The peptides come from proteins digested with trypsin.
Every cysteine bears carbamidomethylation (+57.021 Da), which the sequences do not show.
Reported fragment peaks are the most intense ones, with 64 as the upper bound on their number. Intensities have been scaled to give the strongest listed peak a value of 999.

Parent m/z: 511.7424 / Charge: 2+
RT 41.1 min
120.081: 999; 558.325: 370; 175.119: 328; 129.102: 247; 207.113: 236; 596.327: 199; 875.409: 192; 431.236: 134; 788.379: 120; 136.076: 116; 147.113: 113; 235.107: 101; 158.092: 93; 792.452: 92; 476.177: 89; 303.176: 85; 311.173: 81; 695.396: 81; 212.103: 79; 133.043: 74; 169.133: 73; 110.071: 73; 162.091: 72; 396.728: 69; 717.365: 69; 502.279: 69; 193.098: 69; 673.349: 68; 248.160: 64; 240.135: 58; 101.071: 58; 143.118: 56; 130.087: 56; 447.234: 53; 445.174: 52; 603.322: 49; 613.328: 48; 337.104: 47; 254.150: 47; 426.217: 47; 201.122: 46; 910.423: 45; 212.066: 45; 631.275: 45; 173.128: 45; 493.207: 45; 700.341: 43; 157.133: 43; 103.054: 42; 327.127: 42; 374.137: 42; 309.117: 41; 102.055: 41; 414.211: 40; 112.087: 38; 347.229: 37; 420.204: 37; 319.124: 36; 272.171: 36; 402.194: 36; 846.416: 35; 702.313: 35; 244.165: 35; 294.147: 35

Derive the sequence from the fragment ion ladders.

The precursor, m/z 511.7424 with charge state 2+, has neutral mass 1021.470 Da.

We read the y series from the C-terminus, starting from water plus a proton (19.018):
y1 147.113: +128.095 = K
y2 248.160: +101.047 = T
y3 347.229: +99.069 = V
y5 558.325: +211.096 = a gap consistent with N + P
y6 673.349: +115.024 = D
y7 788.379: +115.030 = D
y8 875.409: +87.030 = S
From the last y ion to the intact peptide (MH+): 147.07 = F

Combined: FSDD{211.096}VTK. These steps give only the mass of each gap.

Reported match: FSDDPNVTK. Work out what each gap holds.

PN weighs 211.096, for the gap of 211.096.
Its calculated mass is 1021.472 Da, and the precursor gives 1021.470.

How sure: 99%
Peaks accounted for:
imm F	120.081
y1-H2O	129.102
y1-NH3	130.087
y1	147.113
a2	207.113
b2	235.107
y2	248.160
PNV internal	311.173
DPN internal	327.127
y3	347.229
y5	558.325
y6	673.349
y7	788.379
y8	875.409